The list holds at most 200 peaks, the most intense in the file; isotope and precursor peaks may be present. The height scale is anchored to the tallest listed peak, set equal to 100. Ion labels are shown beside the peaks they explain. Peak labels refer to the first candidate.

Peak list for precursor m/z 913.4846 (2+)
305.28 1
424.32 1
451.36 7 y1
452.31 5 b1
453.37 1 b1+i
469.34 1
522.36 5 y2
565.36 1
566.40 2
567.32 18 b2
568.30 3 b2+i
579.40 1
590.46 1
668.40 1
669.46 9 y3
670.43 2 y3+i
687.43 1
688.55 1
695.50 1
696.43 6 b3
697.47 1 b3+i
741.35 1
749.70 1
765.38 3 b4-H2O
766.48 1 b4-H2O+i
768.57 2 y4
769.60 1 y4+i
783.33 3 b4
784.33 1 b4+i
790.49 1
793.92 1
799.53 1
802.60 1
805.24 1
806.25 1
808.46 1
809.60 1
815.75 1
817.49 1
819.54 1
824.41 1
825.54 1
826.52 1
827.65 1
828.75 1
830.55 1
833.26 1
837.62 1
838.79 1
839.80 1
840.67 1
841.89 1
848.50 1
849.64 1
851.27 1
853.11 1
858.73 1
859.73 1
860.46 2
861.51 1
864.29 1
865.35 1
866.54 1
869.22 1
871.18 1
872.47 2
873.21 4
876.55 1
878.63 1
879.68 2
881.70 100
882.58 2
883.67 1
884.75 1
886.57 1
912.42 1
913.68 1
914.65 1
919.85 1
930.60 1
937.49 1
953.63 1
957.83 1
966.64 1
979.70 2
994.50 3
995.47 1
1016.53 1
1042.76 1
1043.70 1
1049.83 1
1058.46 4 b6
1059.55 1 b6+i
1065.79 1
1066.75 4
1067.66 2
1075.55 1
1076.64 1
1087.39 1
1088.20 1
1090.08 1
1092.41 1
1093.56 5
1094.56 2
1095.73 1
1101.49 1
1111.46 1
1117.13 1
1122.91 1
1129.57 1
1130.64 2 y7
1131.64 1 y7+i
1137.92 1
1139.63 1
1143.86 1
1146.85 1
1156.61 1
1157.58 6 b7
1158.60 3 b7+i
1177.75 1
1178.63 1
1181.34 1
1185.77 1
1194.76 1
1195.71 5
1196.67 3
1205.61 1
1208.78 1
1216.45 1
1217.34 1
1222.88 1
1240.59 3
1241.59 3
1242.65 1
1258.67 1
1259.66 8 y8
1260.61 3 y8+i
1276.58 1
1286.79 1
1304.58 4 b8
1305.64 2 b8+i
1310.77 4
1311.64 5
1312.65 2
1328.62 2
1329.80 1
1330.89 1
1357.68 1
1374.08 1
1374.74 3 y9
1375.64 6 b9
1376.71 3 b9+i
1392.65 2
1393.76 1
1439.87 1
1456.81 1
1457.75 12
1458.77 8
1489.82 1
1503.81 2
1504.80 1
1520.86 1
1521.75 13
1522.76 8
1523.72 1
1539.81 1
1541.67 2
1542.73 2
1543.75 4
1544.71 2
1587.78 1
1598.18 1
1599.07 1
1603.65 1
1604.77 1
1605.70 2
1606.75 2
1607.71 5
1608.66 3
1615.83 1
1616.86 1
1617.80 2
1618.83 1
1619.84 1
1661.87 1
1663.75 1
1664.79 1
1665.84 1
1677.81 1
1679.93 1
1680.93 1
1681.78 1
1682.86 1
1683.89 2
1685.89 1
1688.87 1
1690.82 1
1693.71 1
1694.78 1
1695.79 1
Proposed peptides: {"(itraq8)-FDESM(ox)QVFAK(itraq8)": "99%"}
Calculated monoisotopic mass: 1824.9541 Da | Share of listed intensity explained: 26% | Bonds covered: 8 of 9 | Measured neutral mass: 1824.955 Da

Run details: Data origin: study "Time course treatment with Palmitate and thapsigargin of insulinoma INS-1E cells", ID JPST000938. The origin of the sample is Rattus rattus. Recorded for this sample: material: INS-1E insulinoma cells; strain: INS-1E. Protein cleavage by trypsin. Fragmentation: CID; instrument: LTQ Orbitrap Velos. Fragment m/z values are accurate only to about 0.5.